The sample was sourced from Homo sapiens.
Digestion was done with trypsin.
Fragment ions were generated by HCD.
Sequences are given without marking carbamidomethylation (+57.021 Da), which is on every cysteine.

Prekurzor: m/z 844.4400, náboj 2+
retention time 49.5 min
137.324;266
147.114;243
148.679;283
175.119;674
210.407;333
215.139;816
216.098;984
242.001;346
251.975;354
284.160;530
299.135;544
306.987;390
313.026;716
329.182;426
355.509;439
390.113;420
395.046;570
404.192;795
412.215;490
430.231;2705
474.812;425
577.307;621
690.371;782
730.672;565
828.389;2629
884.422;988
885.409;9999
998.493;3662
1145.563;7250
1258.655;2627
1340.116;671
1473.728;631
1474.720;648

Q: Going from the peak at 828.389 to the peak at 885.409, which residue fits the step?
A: The gap is 57.020, which matches glycine (G), residue mass 57.021.

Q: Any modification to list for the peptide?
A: Yes, this peptide has deamidation on Q13.

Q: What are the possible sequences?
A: ITSQIFIGPTYYQ(+0.98)R
Reliability: 99%

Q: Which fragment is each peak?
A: 175.119 [y1], 215.139 [b2], 216.098 [int SQ], 284.160 [b3-H2O], 329.182 [int SQI], 412.215 [b4-H2O], 430.231 [b4], 828.389 [y6], 885.409 [y7], 998.493 [y8], 1145.563 [y9], 1258.655 [y10], 1473.728 [y12], 1474.720 [y12 isotope]

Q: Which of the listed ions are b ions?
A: b2 and b4.

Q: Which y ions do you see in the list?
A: y1, y6, y7, y8, y9, y10 and y12.